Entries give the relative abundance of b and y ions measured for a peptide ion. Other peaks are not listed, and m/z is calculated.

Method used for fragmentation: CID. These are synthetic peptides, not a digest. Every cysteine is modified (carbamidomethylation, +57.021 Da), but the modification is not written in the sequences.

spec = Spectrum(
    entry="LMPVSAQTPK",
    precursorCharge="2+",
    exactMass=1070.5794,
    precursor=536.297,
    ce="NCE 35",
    peaks=[(244.166,1,"y2"),(245.132,5,"b2"),(316.174,1,"y6^2"),(342.185,1,"b3"),(345.213,1,"y3"),(365.708,1,"y7^2"),(414.235,100,"y8^2"),(441.253,1,"b4"),(473.272,1,"y4"),(479.755,1,"y9^2"),(528.285,4,"b5"),(544.309,1,"y5"),(599.322,1,"b6"),(631.341,3,"y6"),(727.381,1,"b7"),(730.409,1,"y7"),(827.462,25,"y8"),(828.428,6,"b8"),(925.481,1,"b9"),(958.503,1,"y9")]
)

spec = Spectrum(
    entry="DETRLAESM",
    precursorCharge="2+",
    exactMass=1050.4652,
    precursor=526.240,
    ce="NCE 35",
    peaks=[(150.058,5,"y1"),(237.090,50,"y2"),(245.077,9,"b2"),(251.616,1,"b4^2"),(308.158,1,"b5^2"),(346.124,3,"b3"),(353.681,1,"y6^2"),(366.133,23,"y3"),(404.205,1,"y7^2"),(408.198,4,"b7^2"),(437.170,7,"y4"),(451.714,21,"b8^2"),(502.226,12,"b4"),(550.254,9,"y5"),(615.310,16,"b5"),(686.347,62,"b6"),(706.355,5,"y6"),(807.403,22,"y7"),(815.389,100,"b7"),(902.421,39,"b8"),(936.445,1,"y8")]
)

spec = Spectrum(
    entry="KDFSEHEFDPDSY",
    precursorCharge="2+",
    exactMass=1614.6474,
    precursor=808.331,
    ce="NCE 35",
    peaks=[(244.129,1,"b2"),(269.113,3,"y2"),(384.140,1,"y3"),(391.198,1,"b3"),(437.190,1,"b7^2"),(478.230,1,"b4"),(481.193,41,"y4"),(505.199,1,"y8^2"),(510.725,1,"b8^2"),(568.238,11,"b9^2"),(596.220,8,"y5"),(607.272,5,"b5"),(613.236,1,"y10^2"),(616.765,2,"b10^2"),(674.278,34,"b11^2"),(717.794,39,"b12^2"),(743.288,4,"y6"),(744.284,13,"y12^2"),(744.331,13,"b6"),(872.331,3,"y7"),(873.374,13,"b7"),(1009.390,8,"y8"),(1020.442,20,"b8"),(1135.469,100,"b9"),(1138.432,2,"y9"),(1225.464,2,"y10"),(1232.522,1,"b10"),(1347.549,3,"b11"),(1372.533,4,"y11"),(1434.581,1,"b12"),(1487.560,4,"y12")]
)

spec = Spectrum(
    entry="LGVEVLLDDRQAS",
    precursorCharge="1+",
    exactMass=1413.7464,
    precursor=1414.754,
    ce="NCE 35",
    peaks=[(399.224,1,"b4"),(461.247,59,"y4"),(498.292,4,"b5"),(576.274,100,"y5"),(611.376,9,"b6"),(691.301,9,"y6"),(724.460,5,"b7"),(804.385,4,"y7"),(839.487,3,"b8"),(917.469,10,"y8"),(954.514,4,"b9"),(1016.537,56,"y9"),(1110.615,48,"b10"),(1145.580,5,"y10"),(1238.674,18,"b11"),(1244.648,14,"y11"),(1301.670,8,"y12"),(1309.711,60,"b12")]
)

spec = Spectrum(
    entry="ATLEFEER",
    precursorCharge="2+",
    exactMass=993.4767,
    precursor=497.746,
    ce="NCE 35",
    peaks=[(173.092,18,"b2"),(175.119,4,"y1"),(286.176,5,"b3"),(290.640,1,"y4^2"),(304.162,15,"y2"),(355.161,1,"y5^2"),(411.703,100,"y6^2"),(415.219,34,"b4"),(433.204,26,"y3"),(462.227,17,"y7^2"),(562.287,11,"b5"),(580.273,79,"y4"),(691.330,11,"b6"),(709.315,78,"y5"),(820.372,4,"b7"),(822.399,94,"y6"),(923.447,1,"y7")]
)